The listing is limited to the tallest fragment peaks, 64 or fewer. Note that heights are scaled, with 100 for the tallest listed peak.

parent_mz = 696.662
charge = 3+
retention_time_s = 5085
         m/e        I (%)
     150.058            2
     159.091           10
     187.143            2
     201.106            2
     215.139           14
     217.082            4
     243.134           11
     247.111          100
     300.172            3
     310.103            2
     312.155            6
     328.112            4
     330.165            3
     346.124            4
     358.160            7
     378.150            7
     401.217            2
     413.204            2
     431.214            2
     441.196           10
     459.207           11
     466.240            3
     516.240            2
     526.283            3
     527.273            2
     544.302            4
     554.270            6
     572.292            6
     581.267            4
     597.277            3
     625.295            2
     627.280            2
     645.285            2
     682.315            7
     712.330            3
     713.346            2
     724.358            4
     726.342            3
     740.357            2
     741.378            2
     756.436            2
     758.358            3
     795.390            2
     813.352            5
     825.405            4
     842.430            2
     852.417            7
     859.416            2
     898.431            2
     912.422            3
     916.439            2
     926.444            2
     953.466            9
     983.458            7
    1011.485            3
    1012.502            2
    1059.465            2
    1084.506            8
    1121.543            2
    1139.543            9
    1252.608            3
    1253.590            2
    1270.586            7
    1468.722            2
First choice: LEDTLWTGLTDTHVQMPM [very strong, 99%]
PTMs: none
Calculated mass: 2086.9704 Da
Share of listed intensity explained: 60%
Backbone bonds with an ion: 10 of 17
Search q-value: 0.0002
Protein: 3-ketoacyl-CoA thiolase, mitochondrial (ACAA2, Q3T0R7)
Protein's organism: Bos taurus
Measured neutral mass: 2086.964 Da
Cleavage: one end was not made by the enzyme
Fragment ions: 150.058 [y1], 159.091 [imm. W], 215.139 [a2], 217.082 [int. DT], 243.134 [b2], 247.111 [y2], 300.172 [int. LW], 328.112 [int. EDT-18], 330.165 [a3], 346.124 [int. EDT], 358.160 [b3], 378.150 [y3], 401.217 [int. TLW], 431.214 [a4], 441.196 [b4-18], 459.207 [b4], 466.240 [int. THVQ], 516.240 [int. DTLW], 572.292 [b5], 740.357 [b6-18], 859.416 [b7], 898.431 [b8-18], 916.439 [b8], 1059.465 [y9]

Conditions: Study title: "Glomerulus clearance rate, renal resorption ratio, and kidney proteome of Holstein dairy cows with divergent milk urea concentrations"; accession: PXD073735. Taxonomy: Bos taurus. Recorded for this sample: strain: German Holstein; material: kidney cortex and medulla; medium: total mixed ration, 15% crude protein. Digestion protease: trypsin. Acquired on Q Exactive HF.